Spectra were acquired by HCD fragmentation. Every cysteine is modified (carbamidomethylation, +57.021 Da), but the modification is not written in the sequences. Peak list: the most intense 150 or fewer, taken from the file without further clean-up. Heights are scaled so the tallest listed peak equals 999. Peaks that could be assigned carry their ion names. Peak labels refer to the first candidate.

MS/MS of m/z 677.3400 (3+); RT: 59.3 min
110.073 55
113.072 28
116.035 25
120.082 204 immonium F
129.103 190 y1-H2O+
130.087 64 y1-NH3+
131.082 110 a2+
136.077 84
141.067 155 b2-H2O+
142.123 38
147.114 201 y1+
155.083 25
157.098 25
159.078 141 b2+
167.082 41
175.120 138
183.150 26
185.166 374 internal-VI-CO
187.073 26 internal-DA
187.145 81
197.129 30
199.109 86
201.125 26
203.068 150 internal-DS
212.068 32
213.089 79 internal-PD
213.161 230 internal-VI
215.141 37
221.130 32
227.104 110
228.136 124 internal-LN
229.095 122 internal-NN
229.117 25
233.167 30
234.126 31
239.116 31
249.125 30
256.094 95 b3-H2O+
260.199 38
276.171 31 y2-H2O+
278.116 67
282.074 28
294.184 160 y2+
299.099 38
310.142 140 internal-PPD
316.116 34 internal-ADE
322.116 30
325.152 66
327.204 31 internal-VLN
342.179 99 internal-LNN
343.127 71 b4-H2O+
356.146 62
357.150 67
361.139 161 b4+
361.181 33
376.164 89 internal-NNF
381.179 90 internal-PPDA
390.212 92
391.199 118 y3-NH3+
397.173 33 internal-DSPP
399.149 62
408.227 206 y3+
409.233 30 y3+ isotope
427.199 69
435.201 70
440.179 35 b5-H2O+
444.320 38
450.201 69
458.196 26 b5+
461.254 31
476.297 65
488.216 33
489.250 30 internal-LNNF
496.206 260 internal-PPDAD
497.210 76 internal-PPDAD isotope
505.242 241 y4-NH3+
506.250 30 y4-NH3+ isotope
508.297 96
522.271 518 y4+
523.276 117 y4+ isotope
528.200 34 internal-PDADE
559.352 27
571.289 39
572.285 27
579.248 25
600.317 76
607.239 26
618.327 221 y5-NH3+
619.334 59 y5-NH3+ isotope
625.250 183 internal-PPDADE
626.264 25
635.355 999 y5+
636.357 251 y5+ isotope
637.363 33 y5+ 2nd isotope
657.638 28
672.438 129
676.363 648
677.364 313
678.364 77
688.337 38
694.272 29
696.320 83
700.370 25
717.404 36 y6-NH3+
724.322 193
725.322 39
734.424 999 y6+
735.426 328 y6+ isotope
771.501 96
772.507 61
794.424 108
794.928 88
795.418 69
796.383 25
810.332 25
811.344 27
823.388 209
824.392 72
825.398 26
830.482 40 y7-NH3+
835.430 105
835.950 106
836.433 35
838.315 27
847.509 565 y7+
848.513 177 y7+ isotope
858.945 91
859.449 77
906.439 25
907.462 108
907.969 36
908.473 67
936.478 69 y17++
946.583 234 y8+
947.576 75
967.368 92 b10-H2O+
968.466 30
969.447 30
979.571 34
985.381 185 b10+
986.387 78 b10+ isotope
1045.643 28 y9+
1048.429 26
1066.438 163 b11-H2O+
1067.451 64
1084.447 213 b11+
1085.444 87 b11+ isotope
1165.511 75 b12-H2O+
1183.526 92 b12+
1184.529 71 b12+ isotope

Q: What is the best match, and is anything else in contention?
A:
  GTDSPPDADEVVIVLNNFK (confidence 90%)

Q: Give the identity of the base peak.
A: m/z 635.355 is y5+: the last 5 residues (LNNFK), charge 1+.

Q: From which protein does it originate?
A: UDP-glucose:glycoprotein glucosyltransferase 1 (UGGT1, Q9NYU2), residues 1183 to 1201.